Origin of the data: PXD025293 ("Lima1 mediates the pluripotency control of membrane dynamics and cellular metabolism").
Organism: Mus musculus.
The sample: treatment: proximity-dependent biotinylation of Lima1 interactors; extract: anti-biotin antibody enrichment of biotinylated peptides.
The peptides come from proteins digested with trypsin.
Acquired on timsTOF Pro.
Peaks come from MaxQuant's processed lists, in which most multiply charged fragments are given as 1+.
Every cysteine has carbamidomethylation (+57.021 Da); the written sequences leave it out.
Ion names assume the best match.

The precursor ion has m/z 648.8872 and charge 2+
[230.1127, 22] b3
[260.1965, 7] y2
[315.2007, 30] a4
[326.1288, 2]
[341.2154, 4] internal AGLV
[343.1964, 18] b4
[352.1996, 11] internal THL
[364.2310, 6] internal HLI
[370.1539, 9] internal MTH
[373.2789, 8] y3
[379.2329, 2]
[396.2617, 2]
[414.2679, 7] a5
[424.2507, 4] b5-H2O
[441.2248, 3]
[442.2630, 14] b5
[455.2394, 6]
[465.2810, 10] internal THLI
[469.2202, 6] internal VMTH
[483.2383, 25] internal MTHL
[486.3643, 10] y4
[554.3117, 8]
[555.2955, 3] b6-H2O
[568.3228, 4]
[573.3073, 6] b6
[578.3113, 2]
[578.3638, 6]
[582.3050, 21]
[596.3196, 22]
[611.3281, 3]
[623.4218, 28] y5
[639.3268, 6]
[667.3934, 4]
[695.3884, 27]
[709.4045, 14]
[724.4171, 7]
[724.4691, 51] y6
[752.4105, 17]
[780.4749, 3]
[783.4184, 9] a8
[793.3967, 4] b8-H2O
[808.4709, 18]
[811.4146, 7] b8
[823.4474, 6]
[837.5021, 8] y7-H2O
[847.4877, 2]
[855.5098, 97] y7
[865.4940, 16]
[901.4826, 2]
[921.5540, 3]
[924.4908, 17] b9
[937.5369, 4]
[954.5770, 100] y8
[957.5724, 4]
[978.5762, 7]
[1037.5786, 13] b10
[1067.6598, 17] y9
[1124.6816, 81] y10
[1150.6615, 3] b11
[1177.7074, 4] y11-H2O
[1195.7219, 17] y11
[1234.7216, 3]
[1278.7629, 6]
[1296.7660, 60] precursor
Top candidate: TAGLVMTHLILK
Match probability: 0.99
Close rivals: nothing close
Chemical formula: C59H105N15O15S
Monoisotopic mass: 1295.7635 Da
Protein: Condensin complex subunit 1 (Ncapd2, Q8K2Z4)
Location: 1101-1112